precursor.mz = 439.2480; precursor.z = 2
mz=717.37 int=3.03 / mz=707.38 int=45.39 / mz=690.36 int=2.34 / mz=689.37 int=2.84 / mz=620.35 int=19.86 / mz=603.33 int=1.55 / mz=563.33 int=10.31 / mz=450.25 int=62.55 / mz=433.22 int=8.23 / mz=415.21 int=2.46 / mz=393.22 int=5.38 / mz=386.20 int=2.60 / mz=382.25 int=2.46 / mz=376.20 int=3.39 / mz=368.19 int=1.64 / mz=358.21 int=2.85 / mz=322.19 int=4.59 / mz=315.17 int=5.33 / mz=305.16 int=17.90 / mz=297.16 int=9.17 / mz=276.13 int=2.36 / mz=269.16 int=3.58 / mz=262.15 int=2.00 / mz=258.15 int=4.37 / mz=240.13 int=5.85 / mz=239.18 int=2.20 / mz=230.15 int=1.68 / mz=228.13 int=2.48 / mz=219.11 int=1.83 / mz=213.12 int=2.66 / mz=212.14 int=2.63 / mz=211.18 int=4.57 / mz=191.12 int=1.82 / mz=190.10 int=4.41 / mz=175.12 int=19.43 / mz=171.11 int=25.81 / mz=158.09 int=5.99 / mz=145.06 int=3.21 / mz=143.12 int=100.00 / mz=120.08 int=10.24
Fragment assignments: 143.12 a2 | 450.25 y4 | 707.38 y7 | 171.11 b2 | 620.35 y6 | 175.12 y1 | 305.16 y2-NH3 | 563.33 y5 | 120.08 immonium F | 297.16 b4-H2O | 433.22 y4-NH3 | 158.09 y1-NH3 | 240.13 b3-H2O | 393.22 y3 | 315.17 b4 | 322.19 y2 | 258.15 b3 | 376.20 y3-NH3 | 145.06 SG internal | 689.37 y7-H2O | 228.13 GIG internal | 276.13 GAF internal | 219.11 AF internal | 191.12 AF-CO internal | 230.15 a3 | 603.33 y6-NH3
Peptide: GLSGIGAFR
Conf.: 0.99
Modifications: none
Elemental formula: C39H64N12O11
Calculated mass: 876.4818 Da
Share of listed intensity explained: 91%
Precursor neutral mass: 876.481 Da
Residues the ladder does not order: G1-L2

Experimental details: Experimental condition: run type: standard. The spectra were recorded with HCD fragmentation. Origin: chemical peptide synthesis.